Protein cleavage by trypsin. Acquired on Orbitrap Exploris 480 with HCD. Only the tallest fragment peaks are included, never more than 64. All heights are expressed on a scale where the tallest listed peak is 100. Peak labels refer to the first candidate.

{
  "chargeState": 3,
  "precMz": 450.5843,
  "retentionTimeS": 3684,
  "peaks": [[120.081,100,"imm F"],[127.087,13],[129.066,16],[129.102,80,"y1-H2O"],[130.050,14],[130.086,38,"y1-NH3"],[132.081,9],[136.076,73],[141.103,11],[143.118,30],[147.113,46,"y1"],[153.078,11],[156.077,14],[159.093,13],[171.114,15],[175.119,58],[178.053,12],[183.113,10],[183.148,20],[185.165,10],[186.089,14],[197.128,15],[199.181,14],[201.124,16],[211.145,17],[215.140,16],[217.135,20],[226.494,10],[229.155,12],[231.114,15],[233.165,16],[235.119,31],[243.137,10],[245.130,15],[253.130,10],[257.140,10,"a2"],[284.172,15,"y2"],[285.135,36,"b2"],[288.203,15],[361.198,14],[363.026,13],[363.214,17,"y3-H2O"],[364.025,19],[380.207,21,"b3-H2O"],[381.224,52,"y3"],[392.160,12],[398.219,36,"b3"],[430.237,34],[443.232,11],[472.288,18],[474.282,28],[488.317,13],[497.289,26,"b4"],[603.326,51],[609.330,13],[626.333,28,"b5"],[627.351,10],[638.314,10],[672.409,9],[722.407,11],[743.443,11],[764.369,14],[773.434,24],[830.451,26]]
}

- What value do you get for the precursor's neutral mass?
  The neutral mass is 1348.731 Da, from (m/z − 1.00728) × 3.

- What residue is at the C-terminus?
  That is lysine (K).

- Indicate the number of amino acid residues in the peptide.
  It contains 11 residues.

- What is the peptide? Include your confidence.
  HFLVEPFVPHK (very high, 99%)